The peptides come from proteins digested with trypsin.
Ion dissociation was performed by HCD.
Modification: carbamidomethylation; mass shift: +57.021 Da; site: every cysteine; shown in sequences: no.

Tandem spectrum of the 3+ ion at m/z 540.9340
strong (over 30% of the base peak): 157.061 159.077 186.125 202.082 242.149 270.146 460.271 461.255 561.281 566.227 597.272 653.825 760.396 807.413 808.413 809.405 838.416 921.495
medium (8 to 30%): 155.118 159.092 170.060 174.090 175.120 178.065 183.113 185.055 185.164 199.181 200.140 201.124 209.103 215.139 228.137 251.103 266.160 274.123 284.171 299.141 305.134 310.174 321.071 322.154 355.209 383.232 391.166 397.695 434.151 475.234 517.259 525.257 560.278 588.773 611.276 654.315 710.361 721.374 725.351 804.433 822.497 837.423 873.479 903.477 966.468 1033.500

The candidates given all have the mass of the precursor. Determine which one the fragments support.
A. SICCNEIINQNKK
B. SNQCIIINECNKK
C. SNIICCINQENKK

Candidate C, SNIICCINQENKK.

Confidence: secure, 99%
Labelled peaks: y6+ = 760.396, y7+ +I = 873.479, y8+ +C = 1033.500, y8++ = 517.259, y9++ +C = 597.272, y10++ +I = 653.825, y11++ +I = 710.361, b2+ +SN = 202.082, b2-NH3+ = 185.055, a2+ = 174.090, int(ICC) = 434.151